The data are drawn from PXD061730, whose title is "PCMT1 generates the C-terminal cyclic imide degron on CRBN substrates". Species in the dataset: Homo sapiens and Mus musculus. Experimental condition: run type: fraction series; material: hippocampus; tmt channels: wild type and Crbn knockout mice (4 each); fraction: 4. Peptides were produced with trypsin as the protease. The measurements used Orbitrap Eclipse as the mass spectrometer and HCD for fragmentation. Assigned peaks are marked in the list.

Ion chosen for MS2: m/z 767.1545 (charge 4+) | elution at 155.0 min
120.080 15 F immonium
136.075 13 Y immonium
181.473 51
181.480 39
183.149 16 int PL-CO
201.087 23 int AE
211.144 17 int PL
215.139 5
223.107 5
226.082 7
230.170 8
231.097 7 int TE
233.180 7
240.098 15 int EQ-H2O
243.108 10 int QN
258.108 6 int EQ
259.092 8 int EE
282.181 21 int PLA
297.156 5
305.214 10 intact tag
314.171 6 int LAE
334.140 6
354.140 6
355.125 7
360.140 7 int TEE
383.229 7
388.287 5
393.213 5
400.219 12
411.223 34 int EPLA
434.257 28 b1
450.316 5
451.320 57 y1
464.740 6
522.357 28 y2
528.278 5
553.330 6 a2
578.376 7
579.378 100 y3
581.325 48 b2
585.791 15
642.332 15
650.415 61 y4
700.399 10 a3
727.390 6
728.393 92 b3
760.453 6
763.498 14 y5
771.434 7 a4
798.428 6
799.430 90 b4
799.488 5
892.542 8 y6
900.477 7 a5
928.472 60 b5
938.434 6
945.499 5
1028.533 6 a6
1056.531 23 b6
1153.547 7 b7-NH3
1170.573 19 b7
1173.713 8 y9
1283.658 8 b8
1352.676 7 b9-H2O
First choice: [TMTpro]-EFFAEQNLSYTEEPLAEIAGAK[TMTpro]
P(correct): 0.99
Modifications: a TMTpro tag on the N-terminus and a TMTpro tag on K22
Chemical formula: C127[13C]14H215N27[15N]4O44
Calculated monoisotopic mass: 3064.5890 Da
Bond coverage: 15 of 21
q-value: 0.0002
From protein: Thiopurine S-methyltransferase (Tpmt, O55060)
Protein positions: 93-114
Taxon: Mus musculus